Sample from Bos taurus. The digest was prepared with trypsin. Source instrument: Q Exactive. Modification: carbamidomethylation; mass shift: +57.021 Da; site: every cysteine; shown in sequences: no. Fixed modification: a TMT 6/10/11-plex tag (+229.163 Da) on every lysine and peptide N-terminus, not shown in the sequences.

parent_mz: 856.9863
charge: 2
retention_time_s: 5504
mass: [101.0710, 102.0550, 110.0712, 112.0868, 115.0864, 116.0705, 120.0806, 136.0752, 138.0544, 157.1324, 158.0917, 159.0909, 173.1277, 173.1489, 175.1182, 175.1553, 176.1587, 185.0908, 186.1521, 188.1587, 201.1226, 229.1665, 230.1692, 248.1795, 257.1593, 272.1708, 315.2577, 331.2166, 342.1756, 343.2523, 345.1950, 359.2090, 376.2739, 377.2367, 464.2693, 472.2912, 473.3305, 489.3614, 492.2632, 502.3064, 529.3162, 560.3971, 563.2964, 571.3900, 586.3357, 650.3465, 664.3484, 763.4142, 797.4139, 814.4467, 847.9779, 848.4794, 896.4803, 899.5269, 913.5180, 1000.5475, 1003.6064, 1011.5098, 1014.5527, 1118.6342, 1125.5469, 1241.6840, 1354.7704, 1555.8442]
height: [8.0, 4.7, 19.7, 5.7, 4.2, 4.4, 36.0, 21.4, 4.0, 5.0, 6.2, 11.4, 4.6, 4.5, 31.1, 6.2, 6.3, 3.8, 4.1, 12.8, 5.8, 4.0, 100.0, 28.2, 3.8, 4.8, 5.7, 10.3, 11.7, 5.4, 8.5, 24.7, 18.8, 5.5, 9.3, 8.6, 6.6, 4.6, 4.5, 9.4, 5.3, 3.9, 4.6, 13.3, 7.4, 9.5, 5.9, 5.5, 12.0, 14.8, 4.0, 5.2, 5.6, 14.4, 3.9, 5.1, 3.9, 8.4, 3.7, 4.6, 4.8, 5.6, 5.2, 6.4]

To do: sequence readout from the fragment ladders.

Neutral mass 1711.958 Da (precursor m/z 856.9863, 2+).

y ions in order from the C-terminus, measured from water plus a proton (19.018):
y1 175.1182: +156.1004 = R
y ion 899.5269: +724.4087 = a gap (residues unknown)
y ion 1014.5527: +115.0258 = D
Subtracting the last y ion from MH+: 698.41 = a gap (residues unknown)

b ladder, read from the N-terminal end, beginning with a proton (1.007):
b1 359.2090: +358.2017 = E with the terminal +229.16
b2 472.2912: +113.0822 = L/I
b3 586.3357: +114.0445 = N
b5 814.4467: +228.1110 = a gap that could be D + L/I, or E + V, or M + P
b6 913.5180: +99.0713 = V
b7 1000.5475: +87.0295 = S
b9 1241.6840: +241.1365 = a gap that could be L/I + Q
b10 1354.7704: +113.0864 = L/I
Delta mass, final b ion to full peptide (MH+ minus water): 340.18 = a gap (residues unknown)

Between the cleavages of b 586.3357 and y 1014.5527, by the precursor mass: 113.08 = L/I
Between the cleavages of b 1354.7704 and y 175.1182, by the precursor mass: 184.08 = a gap that could be P + S

Result: ELNLDVS[241.1365 Da]L[184.08 Da]R, incomplete where a mass is shown. Any L could be I.

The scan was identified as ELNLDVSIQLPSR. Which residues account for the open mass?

241.1365 = IQ (calculated 241.143)
184.08 = PS (calculated 184.085)
The peptide's calculated mass is 1711.967 Da.

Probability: 90%
Fragment ions:
- imm. Q, 101.0710
- imm. E, 102.0550
- imm. R-NH3, 112.0868
- y1-NH3+, 158.0917
- y1+, 175.1182
- intact tag, 230.1692
- a1+, 331.2166
- y3-NH3+, 342.1756
- b1+, 359.2090
- b2+, 472.2912
- b3+, 586.3357
- b5-NH3+, 797.4139
- b5+, 814.4467
- parent-H2O++, 847.9779
- parent-NH3++, 848.4794
- b6-NH3+, 896.4803
- y8+, 899.5269
- b6+, 913.5180
- b7+, 1000.5475
- y9+, 1014.5527
- b9+, 1241.6840
- b10+, 1354.7704